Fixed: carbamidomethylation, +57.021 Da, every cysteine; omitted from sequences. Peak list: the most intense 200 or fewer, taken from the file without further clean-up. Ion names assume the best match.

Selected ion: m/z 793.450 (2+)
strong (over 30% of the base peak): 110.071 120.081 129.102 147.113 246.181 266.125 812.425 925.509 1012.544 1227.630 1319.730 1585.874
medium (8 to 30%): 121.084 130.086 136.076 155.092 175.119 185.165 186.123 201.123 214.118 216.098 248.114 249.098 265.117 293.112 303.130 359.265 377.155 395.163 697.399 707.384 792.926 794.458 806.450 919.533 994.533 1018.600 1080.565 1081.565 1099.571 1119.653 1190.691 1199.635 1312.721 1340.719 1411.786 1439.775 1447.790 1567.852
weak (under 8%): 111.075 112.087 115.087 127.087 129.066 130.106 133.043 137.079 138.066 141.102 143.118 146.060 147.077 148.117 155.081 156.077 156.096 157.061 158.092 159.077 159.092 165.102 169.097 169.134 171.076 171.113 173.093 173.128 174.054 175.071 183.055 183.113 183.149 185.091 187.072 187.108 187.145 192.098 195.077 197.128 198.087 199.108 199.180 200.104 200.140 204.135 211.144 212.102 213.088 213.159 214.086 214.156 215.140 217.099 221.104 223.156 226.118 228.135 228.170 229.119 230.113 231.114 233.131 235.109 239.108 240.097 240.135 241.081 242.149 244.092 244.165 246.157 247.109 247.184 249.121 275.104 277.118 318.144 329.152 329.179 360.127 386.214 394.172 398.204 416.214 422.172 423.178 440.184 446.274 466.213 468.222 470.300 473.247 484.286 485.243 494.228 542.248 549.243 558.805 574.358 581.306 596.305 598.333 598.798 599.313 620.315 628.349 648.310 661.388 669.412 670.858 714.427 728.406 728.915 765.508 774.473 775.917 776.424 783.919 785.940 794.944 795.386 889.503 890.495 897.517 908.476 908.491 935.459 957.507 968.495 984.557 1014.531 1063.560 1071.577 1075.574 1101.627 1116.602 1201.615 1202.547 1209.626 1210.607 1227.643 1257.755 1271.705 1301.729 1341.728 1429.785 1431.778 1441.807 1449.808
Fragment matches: 112.087 (Imm-R-17), 129.102 (y(1)-18), 130.086 (y(1)-17), 130.106 (y(1)-18 M+1), 147.113 (y(1)), 148.117 (y(1) M+1), 186.123 (a(2)), 214.118 (b(2)), 228.170 (y(2)-18), 246.181 (y(2)), 247.184 (y(2) M+1), 303.130 (int(SSQ)), 329.179 (int(SQL)), 359.265 (y(3)), 398.204 (b(7)-17(2+)), 416.214 (int(ISSQ)), 468.222 (b(4)-17), 470.300 (y(4)-17), 484.286 (int(VDRL)), 485.243 (b(4)), 574.358 (y(5)), 581.306 (b(5)-17), 598.333 (b(5)), 661.388 (y(6)), 670.858 (b(12)(2+)), 697.399 (b(6)), 774.473 (y(7)), 812.425 (b(7)), 889.503 (y(8)), 897.517 (a(8)), 908.476 (b(8)-17), 925.509 (b(8)), 994.533 (b(9)-18), 1012.544 (b(9)), 1071.577 (a(10)), 1081.565 (b(10)-18), 1099.571 (b(10)), 1199.635 (a(11)), 1209.626 (b(11)-18), 1210.607 (b(11)-17), 1227.630 (b(11)), 1257.755 (y(11)), 1312.721 (a(12)), 1340.719 (b(12)), 1341.728 (b(12) M+1), 1411.786 (a(13)), 1439.775 (b(13))
Shortlist: {"NVDRLVDISSQLVK": "near certain, 99%"}
Modified residues: none
Calculated monoisotopic mass: 1584.8835 Da
Intensity explained: 38%
Backbone bonds with an ion: 12 of 13
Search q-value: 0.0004

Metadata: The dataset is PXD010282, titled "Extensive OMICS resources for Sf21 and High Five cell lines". Species in the dataset: Spodoptera frugiperda and Trichoplusia ni. Sample conditions: strain: Sf21; material: cells; extract: tryptic peptides, high pH reversed-phase prefractionated; method: MaxQuant Andromeda peak list, HCD FTMS. The peptides come from proteins digested with trypsin. Processing: isotope clusters collapsed and converted to charge 1; other peaks left as measured.